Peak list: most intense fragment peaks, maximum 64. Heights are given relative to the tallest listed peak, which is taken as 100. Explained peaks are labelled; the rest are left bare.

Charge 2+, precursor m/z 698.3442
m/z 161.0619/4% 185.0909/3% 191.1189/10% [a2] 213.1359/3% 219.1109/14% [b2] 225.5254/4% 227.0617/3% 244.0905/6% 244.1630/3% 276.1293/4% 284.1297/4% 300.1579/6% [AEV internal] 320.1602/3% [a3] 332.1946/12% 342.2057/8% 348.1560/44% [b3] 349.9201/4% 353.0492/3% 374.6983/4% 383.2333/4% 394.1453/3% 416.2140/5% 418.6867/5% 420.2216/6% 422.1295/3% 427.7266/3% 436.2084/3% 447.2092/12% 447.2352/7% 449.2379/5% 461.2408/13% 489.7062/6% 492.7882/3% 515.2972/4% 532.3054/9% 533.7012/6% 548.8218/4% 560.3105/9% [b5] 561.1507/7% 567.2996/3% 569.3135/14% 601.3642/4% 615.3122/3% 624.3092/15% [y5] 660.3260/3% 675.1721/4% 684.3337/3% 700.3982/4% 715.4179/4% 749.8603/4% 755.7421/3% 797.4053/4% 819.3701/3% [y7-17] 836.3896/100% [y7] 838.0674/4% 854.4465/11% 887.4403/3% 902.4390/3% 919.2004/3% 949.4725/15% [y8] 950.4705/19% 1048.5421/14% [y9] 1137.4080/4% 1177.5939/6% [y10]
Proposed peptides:
1) FAEVLPDGTYQR 99%
Modified residues: none
Chemical formula: C63H94N16O20
Theoretical neutral mass: 1394.6830 Da
Precursor mass error: -6.6 ppm
Matched intensity: 47%
Cleavages seen: 5 of 11
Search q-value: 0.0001
Species: Rattus norvegicus
Measured neutral mass: 1394.674 Da
Order not shown by the fragments: F1-A2, P6-D7, G8-R12

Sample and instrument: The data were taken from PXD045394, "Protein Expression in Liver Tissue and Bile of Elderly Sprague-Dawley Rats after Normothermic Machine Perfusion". This sample is of Rattus norvegicus origin. The digesting enzyme was trypsin. The instrument used was impact II.